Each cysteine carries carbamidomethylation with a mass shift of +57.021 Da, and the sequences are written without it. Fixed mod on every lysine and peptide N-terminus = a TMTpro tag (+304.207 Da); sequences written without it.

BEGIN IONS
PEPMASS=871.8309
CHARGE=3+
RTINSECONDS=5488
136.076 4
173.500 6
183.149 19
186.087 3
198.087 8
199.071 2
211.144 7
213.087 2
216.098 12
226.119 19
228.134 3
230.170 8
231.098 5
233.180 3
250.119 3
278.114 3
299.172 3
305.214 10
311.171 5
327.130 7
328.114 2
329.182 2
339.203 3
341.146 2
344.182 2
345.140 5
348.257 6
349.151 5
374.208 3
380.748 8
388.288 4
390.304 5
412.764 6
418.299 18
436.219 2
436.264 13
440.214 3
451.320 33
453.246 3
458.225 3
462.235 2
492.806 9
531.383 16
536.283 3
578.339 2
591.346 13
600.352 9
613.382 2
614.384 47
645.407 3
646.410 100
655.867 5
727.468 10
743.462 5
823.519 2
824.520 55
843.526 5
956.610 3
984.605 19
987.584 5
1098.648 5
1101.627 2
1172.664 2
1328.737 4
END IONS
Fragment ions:
451.320	y1 +K
614.384	y2 +Y
727.468	y3 +I
824.520	y4 +P
412.764	y4^2+
987.584	y5 +Y
1101.627	y6 +N
1172.664	y7 +A
418.299	b1 +L
531.383	b2 +L
646.410	b3 +D
743.462	b4 +P
984.605	b6 +QI
1098.648	b7 +N
1328.737	b9 +TE
390.304	a1
956.610	a6
183.149	int PI-CO
186.087	int AN
198.087	int NT-H2O
211.144	int PI
213.087	int DP
216.098	int NT
226.119	int PQ
228.134	int IN
231.098	int TE
250.119	int NY-CO
278.114	int NY
299.172	int IAN
311.171	int INT-H2O
327.130	int NTE-H2O
329.182	int INT
339.203	int PQI
341.146	int DPQ
344.182	int TEI
345.140	int NTE
349.151	int ANY
374.208	int YPI
453.246	int PQIN
458.225	int INTE
462.235	int IANY
136.076	imm. Y
305.214	cleaved tag
Assignment: LLDPQINTEIANYPIYK
Match confidence: 99%
Modified residues: only the fixed ones
Elemental formula: C109[13C]14H195N23[15N]4O34
Precursor mass error: -0.1 ppm
Explained intensity: 81%
Cleavages seen: 14 of 16
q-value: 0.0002
Precursor neutral mass: 2612.471 Da
Residues whose order the peaks leave open: Q5-I6, T8-E9

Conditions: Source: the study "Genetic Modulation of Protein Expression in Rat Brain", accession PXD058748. Biological source: Rattus norvegicus. Experimental condition: material: whole brain. Peptides were produced with trypsin as the protease. MS instrument: Orbitrap Fusion | fragmentation: HCD.